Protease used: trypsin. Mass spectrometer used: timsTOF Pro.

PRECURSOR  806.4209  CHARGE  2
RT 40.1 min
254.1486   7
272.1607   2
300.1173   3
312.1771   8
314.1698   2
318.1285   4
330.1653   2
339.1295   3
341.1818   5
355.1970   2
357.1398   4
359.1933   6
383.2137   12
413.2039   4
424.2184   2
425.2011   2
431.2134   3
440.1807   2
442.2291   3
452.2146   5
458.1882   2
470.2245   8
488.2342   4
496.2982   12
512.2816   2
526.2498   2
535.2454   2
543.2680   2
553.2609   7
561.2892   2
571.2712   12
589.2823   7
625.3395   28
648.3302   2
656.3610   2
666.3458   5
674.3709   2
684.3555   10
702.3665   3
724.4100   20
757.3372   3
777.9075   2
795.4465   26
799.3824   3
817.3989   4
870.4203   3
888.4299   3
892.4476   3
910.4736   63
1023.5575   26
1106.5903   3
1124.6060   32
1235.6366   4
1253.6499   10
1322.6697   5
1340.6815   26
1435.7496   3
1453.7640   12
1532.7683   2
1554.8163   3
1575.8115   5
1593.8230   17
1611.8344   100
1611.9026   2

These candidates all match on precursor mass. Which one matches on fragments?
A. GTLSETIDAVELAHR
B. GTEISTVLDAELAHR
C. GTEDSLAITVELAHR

A, GTLSETIDAVELAHR. The number of matched b and y ions is 22 for A, 12 for B and 9 for C.

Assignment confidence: firm, 99%
Explained peaks: 254.1486 (b3-H2O), 272.1607 (b3), 300.1173 (internal SET-H2O), 312.1771 (y2), 314.1698 (internal ELA), 318.1285 (internal SET), 330.1653 (internal LSE), 341.1818 (b4-H2O), 359.1933 (b4), 383.2137 (y3), 431.2134 (internal TLSE), 470.2245 (b5-H2O), 488.2342 (b5), 496.2982 (y4), 512.2816 (y9++), 561.2892 (a6), 571.2712 (b6-H2O), 589.2823 (b6), 625.3395 (y5), 674.3709 (a7), 684.3555 (b7-H2O), 702.3665 (b7), 724.4100 (y6), 777.9075 (y14++), 795.4465 (y7), 799.3824 (b8-H2O), 817.3989 (b8), 870.4203 (b9-H2O), 888.4299 (b9), 910.4736 (y8), 1023.5575 (y9), 1106.5903 (y10-H2O), 1124.6060 (y10), 1235.6366 (y11-H2O), 1253.6499 (y11), 1322.6697 (y12-H2O), 1340.6815 (y12), 1435.7496 (y13-H2O), 1453.7640 (y13), 1554.8163 (y14), 1611.8344 (prec)